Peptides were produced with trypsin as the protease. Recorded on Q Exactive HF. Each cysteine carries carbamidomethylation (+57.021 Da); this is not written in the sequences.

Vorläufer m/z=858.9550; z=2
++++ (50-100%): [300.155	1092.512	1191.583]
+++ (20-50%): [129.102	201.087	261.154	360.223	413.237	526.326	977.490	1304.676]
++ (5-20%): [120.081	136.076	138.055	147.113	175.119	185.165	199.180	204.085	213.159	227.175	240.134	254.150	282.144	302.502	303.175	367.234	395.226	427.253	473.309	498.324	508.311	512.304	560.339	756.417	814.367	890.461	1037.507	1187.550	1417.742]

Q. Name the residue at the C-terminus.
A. The residue is lysine (K).

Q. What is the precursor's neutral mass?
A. 1715.895 Da, where the mass equals 2 times (m/z − 1.00728).

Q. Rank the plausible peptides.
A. EAVLLVDSENSSIVNK - 99%

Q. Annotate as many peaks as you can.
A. {"147.113": "y1", "261.154": "y2", "360.223": "y3", "473.309": "y4", "560.339": "y5", "890.461": "y8", "977.490": "y9", "1092.512": "y10", "1191.583": "y11", "1304.676": "y12", "1417.742": "y13", "201.087": "b2", "300.155": "b3", "413.237": "b4", "526.326": "b5", "129.102": "y1-H2O", "282.144": "b3-H2O", "395.226": "b4-H2O", "508.311": "b5-H2O", "498.324": "a5", "185.165": "VL-CO internal", "199.180": "LL-CO internal", "213.159": "VL internal", "227.175": "LL internal"}